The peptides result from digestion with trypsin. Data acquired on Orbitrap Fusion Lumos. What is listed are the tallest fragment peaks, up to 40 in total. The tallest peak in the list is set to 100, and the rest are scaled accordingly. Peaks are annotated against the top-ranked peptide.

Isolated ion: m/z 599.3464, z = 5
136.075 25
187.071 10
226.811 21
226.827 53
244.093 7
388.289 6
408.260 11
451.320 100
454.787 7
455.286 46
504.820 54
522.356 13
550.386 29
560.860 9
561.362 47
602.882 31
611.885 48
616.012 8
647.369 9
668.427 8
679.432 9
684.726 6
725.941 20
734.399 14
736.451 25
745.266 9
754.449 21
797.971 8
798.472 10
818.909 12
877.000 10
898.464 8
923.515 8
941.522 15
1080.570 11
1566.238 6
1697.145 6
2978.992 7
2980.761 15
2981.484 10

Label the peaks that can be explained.
451.320 (y1) | 550.386 (y2) | 679.432 (y3) | 736.451 (y4) | 455.286 (b3 2+) | 504.820 (b4 2+) | 561.362 (b5 2+) | 611.885 (b6 2+) | 668.427 (b7 2+) | 725.941 (b8 2+) | 754.449 (b9 2+) | 797.971 (b10 2+) | 877.000 (b12 2+) | 941.522 (b13 2+) | 734.399 (y11-H2O 2+) | 602.882 (b6-H2O 2+) | 187.071 (GE internal) | 136.075 (imm(Y)) | 798.472 (b10 2+ isotope)

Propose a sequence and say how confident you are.
(+304.21)-K(+304.21)GDVITLDGSTGEVYLGEVK(+304.21)
Conf.: 0.99